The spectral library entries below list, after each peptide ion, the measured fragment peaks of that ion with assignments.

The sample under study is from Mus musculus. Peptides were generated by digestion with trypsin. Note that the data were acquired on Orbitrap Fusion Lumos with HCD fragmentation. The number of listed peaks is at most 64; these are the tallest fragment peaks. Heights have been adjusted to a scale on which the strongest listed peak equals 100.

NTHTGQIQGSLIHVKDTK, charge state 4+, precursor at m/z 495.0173
129.102 30 y1-18
147.113 21 y1
175.119 12
185.093 10
199.181 21
211.009 11
213.087 9
223.155 67
235.118 9
240.134 12
248.161 73 y2
251.150 84
255.661 15
264.630 9
303.120 11
304.187 89
320.148 9 b6(2+)
354.182 11
363.187 13 y3
373.257 18
397.172 9
410.229 18
415.182 23
420.752 10 y7(2+)
424.194 9 HTGQ internal
473.262 21
486.262 11
491.281 13 y4
510.316 13
511.227 10 b5
528.255 17
540.314 10 y10-18(2+)
549.319 63 y10(2+)
563.269 13
590.354 17 y5
595.834 12
604.343 25 y11-18(2+)
604.837 64 y11-17(2+)
607.368 83
608.380 17
611.290 9 a6
613.349 19 y11(2+)
617.315 34 b12-17(2+)
619.319 10
621.274 16 b6-18
622.260 16 b6-17
627.262 26
639.285 100 b6
657.339 20
665.326 11
690.323 11
727.408 39 y6
752.368 20 b7
760.357 12
761.362 35
770.422 18
819.448 51
840.492 12 y7
850.481 22
857.458 22
877.406 20
961.508 14
1049.543 11
1136.569 12
Conf.: secure

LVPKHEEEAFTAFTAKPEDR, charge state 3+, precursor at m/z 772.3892
129.102 21
175.119 23 y1
178.256 9
185.165 25 a2
196.144 5
213.160 13 b2
214.155 13
224.139 6
226.155 26
231.124 6
242.150 12
290.146 9 y2
355.235 7
452.255 36
458.310 8
482.250 9 y8(2+)
484.733 7
504.303 7
516.242 37 y4
517.253 9
535.253 6
561.767 5
610.821 6
626.625 12
626.959 25
644.336 16 y5
655.340 6
669.661 7
693.029 6
695.676 10
696.006 15
701.676 50 y18(3+)
702.010 100 y18(3+) iso1
715.374 15 y6
740.346 6
762.065 6
764.346 7
764.875 6
767.406 16
767.739 44
768.381 10
768.624 6
806.888 6
816.418 22 y7
821.380 6
854.919 7
870.906 12 y15(2+)
903.503 34
932.970 34
939.437 22 y16(2+)
939.938 42 y16(2+) iso1
963.486 15 y8
968.451 5
982.501 27
994.460 7
1034.531 15 y9
1035.522 7
1039.045 20
1052.011 11 y18(2+)
1052.508 27 y18(2+) iso1
1088.585 9
1135.570 11 y10
1140.515 6
1335.649 8 b12-17
Conf.: secure

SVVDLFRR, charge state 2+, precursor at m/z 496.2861
129.102 30
130.065 7
143.082 34
147.113 8
159.091 13
159.113 78 a2
175.119 47 y1
178.267 11
185.165 38
186.124 14
187.108 55 b2
199.180 9
213.160 33
226.119 8
256.166 21
272.170 12
296.190 100 y4(2+)
312.228 13
312.664 8
353.703 8 y5(2+)
401.203 9 b4
403.237 37 y6(2+)
406.186 10
447.257 9
461.262 11 y3-17
465.285 12
465.787 16
487.289 12
487.783 7
499.263 14
530.302 7
532.329 13
549.790 16
550.299 7
557.249 8
557.814 11
558.317 59
558.817 91
574.346 12 y4-17
591.369 8 y4
606.355 8
614.858 41
615.359 99
624.322 50
643.393 12
652.362 10
656.322 11
671.397 15
671.901 61
689.374 29 y5-17
706.400 16 y5
757.441 11
758.435 8
780.424 19
788.441 50 y6-17
794.370 10
805.467 19 y6
811.373 12
817.457 17 b7
818.472 12
828.514 10
835.464 20
929.552 8
930.560 10
Conf.: secure

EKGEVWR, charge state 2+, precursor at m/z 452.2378
129.102 74
130.087 7
143.118 6
147.113 13
158.092 5 y1-17
168.076 5
173.129 15
175.119 30 y1
199.180 11
201.123 9
222.124 8
240.134 27 b2-18
274.187 8
275.207 4
297.118 12
297.156 6 b3-18
335.135 4
339.203 4
344.172 6 y2-17
345.224 11
351.178 5
351.683 7
361.198 18 y2
379.204 7 y6-17(2+)
387.716 11 y6(2+)
398.255 5
402.190 8
426.197 6 b4-18
434.225 5
434.719 4
442.241 7
443.233 28 p-18(2+)
443.719 32 p-17(2+)
457.286 6
460.261 32
461.270 9
467.273 5
471.772 7
485.283 12
514.263 4
531.287 8
548.265 5
571.285 8
589.307 10 y4
591.290 13
594.277 5
594.774 5
603.276 11
603.781 14
627.350 9
627.853 11
628.326 5 y5-18
644.377 6
646.330 100 y5
659.299 7
673.387 6
676.328 9
702.328 20
719.349 6
733.374 7
776.370 7
789.401 6
793.428 4
803.368 15
Conf.: secure

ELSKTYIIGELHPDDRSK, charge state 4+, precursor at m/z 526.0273
129.102 13 y1-18
136.076 17 Y immonium
175.119 4
178.272 5
183.076 4
197.128 8
199.180 4
200.102 5
210.025 7
215.139 12 a2
216.134 8 y2-18
219.149 4
225.123 4 b2-18
251.150 6 LH internal
300.154 5 IGE internal
338.688 4
359.179 5 y6(2+)
390.246 5 y3
395.228 4
409.219 9
423.220 5
427.710 17 y7(2+)
437.214 13 GELH internal
440.248 6 b4-18
460.266 6
484.252 7 y8(2+)
505.274 20 y4
513.236 6
520.920 4
522.305 5
523.290 9
541.298 11 b5-18
548.771 4 y9(2+)
550.297 9
564.246 4
568.277 4 y10-18(2+)
569.776 5
577.283 100 y10(2+)
589.253 8
593.328 6
608.324 4
620.309 4
620.662 6
624.818 5 y11-18(2+)
625.318 6 y11-17(2+)
633.825 69 y11(2+)
676.364 5
686.353 16
689.898 9
690.378 16
690.870 9
699.346 4 y6-18
704.362 36 b6-18
717.353 73 y6
722.367 7 b6
772.406 4
789.451 5
799.432 9
817.444 23 b7-18
822.425 5 y14(2+)
835.461 9 b7
854.410 11 y7
883.475 6
996.565 4
Conf.: secure